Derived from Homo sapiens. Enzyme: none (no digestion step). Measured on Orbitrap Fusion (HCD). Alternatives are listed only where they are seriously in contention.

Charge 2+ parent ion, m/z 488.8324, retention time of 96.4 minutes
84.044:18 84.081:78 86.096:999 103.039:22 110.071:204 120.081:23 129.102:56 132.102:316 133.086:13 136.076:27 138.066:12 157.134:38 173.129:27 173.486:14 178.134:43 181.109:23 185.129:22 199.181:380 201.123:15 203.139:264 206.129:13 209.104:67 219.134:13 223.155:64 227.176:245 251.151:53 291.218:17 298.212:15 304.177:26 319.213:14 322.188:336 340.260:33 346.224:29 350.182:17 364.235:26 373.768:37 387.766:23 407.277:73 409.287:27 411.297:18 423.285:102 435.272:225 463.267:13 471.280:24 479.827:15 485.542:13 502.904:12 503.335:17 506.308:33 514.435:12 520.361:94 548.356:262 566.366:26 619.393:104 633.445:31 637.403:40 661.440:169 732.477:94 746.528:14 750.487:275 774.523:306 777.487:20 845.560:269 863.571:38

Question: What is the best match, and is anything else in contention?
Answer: LLLAHIIAL, 99%

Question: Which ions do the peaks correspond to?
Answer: Imm-L/I (86.096), Imm-H (110.071), y(1) (132.102), internal-AH-CO (181.109), y(2)-H2O (185.129), a(2) (199.181), y(2) (203.139), internal-AH (209.104), internal-HI-CO (223.155), b(2) (227.176), internal-HI (251.151), y(3)-H2O (298.212), internal-LAH (322.188), b(3) (340.260), internal-HII (364.235), b(7)++ (387.766), b(4) (411.297), b(8)++ (423.285), internal-LLAH (435.272), p-H2O++ (479.827), a(5) (520.361), b(5) (548.356), y(5) (566.366), a(6) (633.445), y(6) (637.403), b(6) (661.440), a(7) (746.528), y(7) (750.487), b(7) (774.523), b(8) (845.560), y(8) (863.571)

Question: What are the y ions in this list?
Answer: y1, y2, y5, y6, y7 and y8.

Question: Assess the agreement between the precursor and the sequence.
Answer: The theoretical m/z is 488.8313, which gives an error of +2.2 ppm.